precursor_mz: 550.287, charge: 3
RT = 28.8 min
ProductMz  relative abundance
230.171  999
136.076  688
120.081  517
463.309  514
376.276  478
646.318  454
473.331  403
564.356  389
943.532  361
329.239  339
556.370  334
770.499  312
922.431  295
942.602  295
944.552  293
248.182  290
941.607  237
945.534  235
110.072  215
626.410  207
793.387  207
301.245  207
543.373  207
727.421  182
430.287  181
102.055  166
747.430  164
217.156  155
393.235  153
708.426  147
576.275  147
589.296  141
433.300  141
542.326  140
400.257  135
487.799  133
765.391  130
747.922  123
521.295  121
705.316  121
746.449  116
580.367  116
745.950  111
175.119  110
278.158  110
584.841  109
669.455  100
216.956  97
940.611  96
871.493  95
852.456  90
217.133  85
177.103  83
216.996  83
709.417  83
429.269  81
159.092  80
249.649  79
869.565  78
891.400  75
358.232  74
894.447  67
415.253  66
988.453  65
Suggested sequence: [TMT6plex]-QAC[Carbamidomethyl]GFEYTSK[TMT6plex]
Posterior probability: 0.99
Modified residues: a TMT 6/10/11-plex tag on the N-terminus, carbamidomethylation on C3 and a TMT 6/10/11-plex tag on K10 | Formula: C67[13C]8H115N15[15N]2O22S | Calculated monoisotopic mass: 1647.8332 Da | Share of listed intensity explained: 41% | Protein's organism: Rattus norvegicus | Measured neutral mass: 1647.839 Da | Stretches of unproven order: none
Explained peaks:
102.055  imm E
120.081  imm F
136.076  imm Y
230.171  tag ion
358.232  b1
376.276  y1
429.269  b2
463.309  y2
564.356  y3
589.296  b3
646.318  b4
709.417  y4-H2O
727.421  y4
765.391  a5
793.387  b5
922.431  b6

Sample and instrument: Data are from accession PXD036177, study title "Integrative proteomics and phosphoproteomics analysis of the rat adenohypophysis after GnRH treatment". The sample originates from Rattus norvegicus. Protease used: trypsin. Recorded with HCD fragmentation (instrument: Q Exactive HF).